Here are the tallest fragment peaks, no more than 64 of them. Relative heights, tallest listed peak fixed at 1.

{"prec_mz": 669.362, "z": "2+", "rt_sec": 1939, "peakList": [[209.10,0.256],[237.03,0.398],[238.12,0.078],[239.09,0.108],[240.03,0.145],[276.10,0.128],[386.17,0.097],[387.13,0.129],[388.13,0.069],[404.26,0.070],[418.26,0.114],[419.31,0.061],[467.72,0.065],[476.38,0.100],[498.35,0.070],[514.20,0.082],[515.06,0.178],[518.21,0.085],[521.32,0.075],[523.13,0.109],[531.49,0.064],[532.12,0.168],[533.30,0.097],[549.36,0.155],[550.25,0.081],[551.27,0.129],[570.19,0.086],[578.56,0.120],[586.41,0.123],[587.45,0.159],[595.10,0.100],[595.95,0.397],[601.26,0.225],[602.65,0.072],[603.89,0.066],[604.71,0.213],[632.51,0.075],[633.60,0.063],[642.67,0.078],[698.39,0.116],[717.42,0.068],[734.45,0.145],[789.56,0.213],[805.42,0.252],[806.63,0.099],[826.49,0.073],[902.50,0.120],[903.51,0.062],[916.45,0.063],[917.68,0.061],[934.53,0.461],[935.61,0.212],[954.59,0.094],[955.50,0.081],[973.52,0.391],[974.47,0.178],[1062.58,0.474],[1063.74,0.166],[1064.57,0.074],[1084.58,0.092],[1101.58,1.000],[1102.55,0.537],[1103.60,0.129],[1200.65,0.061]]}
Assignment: HVKAINAAEQKE
Estimated confidence: 0.99
Next best: none found
Monoisotopic mass: 1336.7099 Da
Bonds covered: 10 of 11
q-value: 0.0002
Measured neutral mass: 1336.709 Da
Order taken from the database: N6-A7
Marked peaks: 276.10 y2 | 404.26 y3 | 533.30 y4 | 902.50 y8 | 973.52 y9 | 1101.58 y10 | 551.27 y10(2+) | 1200.65 y11 | 237.03 b2 | 549.36 b5 | 734.45 b7 | 805.42 b8 | 934.53 b9 | 467.72 b9(2+) | 1062.58 b10 | 595.95 b11(2+) | 1084.58 y10-17 | 418.26 b4-18 | 531.49 b5-18 | 717.42 b7-17 | 916.45 b9-18 | 209.10 a2 | 521.32 a5 | 386.17 y3-18 or y7-18(2+) | 903.51 y8 M+1 | 935.61 b9 M+1 | 974.47 y9 M+1 | 1063.74 b10 M+1 | 1102.55 y10 M+1

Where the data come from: The sample originates from Schizosaccharomyces pombe OY26. Proteins were proteolysed with Glu-C. Run on LTQ Orbitrap Elite, fragmented with CID. Fragment m/z values are accurate only to about 0.5.